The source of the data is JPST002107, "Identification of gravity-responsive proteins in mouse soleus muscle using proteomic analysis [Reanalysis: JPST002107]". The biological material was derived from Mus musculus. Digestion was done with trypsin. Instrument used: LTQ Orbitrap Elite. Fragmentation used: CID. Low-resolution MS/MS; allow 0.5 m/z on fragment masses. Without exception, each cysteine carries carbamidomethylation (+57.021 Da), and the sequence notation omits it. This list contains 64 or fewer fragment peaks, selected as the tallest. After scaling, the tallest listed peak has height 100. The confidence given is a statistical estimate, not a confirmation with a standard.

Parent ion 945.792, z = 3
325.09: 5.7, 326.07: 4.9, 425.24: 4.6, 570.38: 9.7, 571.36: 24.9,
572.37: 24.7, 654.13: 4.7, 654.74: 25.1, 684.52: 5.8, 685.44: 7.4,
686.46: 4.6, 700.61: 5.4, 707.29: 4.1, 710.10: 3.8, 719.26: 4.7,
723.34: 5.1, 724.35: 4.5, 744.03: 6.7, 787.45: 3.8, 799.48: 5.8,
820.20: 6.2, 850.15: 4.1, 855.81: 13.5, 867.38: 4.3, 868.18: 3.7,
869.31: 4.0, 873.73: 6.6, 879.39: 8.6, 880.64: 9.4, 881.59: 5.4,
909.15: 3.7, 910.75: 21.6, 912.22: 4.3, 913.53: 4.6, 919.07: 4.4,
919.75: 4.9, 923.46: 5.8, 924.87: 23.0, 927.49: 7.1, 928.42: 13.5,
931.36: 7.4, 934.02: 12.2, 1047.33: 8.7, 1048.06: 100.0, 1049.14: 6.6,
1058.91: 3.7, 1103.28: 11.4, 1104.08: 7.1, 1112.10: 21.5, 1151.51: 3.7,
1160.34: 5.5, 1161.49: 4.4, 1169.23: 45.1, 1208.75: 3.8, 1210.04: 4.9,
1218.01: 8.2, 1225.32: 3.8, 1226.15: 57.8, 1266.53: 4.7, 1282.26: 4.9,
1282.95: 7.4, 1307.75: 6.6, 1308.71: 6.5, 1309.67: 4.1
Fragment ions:
mz,ion
880.64,y8
654.74,y12 2+
719.26,y13 2+ +E
934.02,y17 2+
1048.06,y19 2+ +PM
1112.10,y20 2+ +Q
1169.23,y21 2+ +N
1226.15,y22 2+ +N
855.81,y23 3+ +L
879.39,y24 3+ +A
924.87,y17-H2O 2+
1103.28,y20-H2O 2+
723.34,b7-H2O
881.59,y8 iso1
First choice: EAALNNQPMQVMAEPSN(+0.98)EPAPALFHK (confidence 0.60); or EAALNNQPMQ(+0.98)VMAEPSNEPAPALFHK (confidence 0.05)
Positional isomers that this scan does not fully resolve.
Measured neutral mass: 2834.354 Da